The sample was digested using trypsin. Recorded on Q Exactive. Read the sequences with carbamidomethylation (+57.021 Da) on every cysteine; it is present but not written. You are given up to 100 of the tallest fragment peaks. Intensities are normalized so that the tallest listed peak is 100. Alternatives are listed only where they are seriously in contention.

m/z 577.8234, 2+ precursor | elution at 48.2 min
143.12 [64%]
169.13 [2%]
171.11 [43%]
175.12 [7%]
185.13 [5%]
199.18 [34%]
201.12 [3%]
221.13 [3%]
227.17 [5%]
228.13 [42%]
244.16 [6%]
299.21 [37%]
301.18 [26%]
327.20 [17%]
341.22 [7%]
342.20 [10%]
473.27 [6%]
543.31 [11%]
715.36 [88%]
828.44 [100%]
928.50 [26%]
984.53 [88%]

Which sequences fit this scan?
1. AVGVLGDLQ[+0.9840]GPK | 95%

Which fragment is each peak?
143.12 a2, 171.11 b2, 228.13 b3, 244.16 y2, 299.21 a4, 301.18 y3, 327.20 b4, 543.31 y5, 715.36 y7, 828.44 y8, 984.53 y10

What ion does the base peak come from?
At m/z 828.44 the ion is y8, which denotes the last 8 residues (LGDLQGPK), charge 1+.

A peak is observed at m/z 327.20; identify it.
The signal at m/z 327.20 corresponds to b4, namely the first 4 residues (AVGV), charge 1+.

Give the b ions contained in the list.
b2, b3 and b4.

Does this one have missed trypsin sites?
Zero missed sites.